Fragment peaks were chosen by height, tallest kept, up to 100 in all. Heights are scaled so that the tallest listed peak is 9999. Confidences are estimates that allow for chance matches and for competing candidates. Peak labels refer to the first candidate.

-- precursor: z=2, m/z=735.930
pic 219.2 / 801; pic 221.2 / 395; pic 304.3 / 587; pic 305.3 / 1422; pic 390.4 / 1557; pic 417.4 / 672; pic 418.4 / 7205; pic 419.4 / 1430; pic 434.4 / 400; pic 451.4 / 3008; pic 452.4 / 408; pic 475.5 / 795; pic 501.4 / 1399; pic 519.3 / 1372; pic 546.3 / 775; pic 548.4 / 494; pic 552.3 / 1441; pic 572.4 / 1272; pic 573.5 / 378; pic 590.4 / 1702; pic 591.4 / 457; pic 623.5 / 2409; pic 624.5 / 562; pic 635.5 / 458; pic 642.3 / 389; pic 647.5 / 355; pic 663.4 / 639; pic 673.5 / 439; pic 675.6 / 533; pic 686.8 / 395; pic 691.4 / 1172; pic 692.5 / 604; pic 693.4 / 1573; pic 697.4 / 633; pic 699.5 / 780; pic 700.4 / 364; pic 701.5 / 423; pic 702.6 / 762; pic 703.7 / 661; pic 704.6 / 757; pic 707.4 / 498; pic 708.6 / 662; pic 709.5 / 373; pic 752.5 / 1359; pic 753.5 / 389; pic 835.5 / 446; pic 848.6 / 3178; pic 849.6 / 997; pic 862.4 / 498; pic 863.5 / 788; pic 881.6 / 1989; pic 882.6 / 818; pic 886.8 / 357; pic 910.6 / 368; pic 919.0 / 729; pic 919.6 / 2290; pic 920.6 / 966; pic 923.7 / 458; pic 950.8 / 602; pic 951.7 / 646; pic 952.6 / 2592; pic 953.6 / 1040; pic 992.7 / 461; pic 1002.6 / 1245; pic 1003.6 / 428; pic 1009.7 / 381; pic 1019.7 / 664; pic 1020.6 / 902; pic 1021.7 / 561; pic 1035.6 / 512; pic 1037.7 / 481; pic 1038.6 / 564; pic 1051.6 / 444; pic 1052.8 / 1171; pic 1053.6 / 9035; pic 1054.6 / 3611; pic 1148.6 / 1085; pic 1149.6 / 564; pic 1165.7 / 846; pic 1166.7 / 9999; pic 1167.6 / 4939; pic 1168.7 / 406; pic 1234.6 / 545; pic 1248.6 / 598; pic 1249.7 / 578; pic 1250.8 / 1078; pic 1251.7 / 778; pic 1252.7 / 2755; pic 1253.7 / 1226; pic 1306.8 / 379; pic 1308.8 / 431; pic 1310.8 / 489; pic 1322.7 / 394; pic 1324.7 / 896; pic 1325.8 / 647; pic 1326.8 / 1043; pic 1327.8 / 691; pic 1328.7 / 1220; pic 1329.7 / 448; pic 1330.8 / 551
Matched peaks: 451.4 (y1 +K[iTRAQ8plex]); 552.3 (y2 +T); 623.5 (y3 +A); 752.5 (y4 +E); 881.6 (y5 +E); 952.6 (y6 +A); 1053.6 (y7 +T); 418.4 (b1 +[iTRAQ8plex]-I); 519.3 (b2 +T); 590.4 (b3 +A); 848.6 (b5 +EE); 919.6 (b6 +A); 1020.6 (b7 +T); 434.4 (y1-NH3); 863.5 (y5-H2O); 1035.6 (y7-H2O); 501.4 (b2-H2O); 572.4 (b3-H2O); 701.5 (b4-H2O); 1002.6 (b7-H2O); 390.4 (a1); 691.4 (a4); 992.7 (a7); 419.4 (b1 isotope); 452.4 (y1 isotope); 573.5 (b3-H2O isotope); 591.4 (b3 isotope); 624.5 (y3 isotope); 753.5 (y4 isotope); 849.6 (b5 isotope); 882.6 (y5 isotope); 920.6 (b6 isotope); 953.6 (y6 isotope); 1003.6 (b7-H2O isotope); 1021.7 (b7 isotope); 1054.6 (y7 isotope)
Shortlist:
* [iTRAQ8plex]-ITAEEATK[iTRAQ8plex] [high]
Modified residues: an iTRAQ 8-plex tag on the N-terminus and an iTRAQ 8-plex tag on K8 | Chemical formula: C50[13C]14H111N15[15N]2O21 | Monoisotopic mass: 1469.8551 Da | Bonds covered: 7 of 7 | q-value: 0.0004 | Protein: ATP-dependent 6-phosphofructokinase (Pfkm, A0A0G2KBC7) | Residues the ladder does not order: none

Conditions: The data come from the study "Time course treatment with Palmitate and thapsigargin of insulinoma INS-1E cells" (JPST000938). This one is from Rattus rattus. Experimental condition: material: INS-1E insulinoma cells; strain: INS-1E. Digested with trypsin. Fragment spectra were generated by CID and measured on LTQ Orbitrap Velos. Fragment tolerance: 0.5 m/z.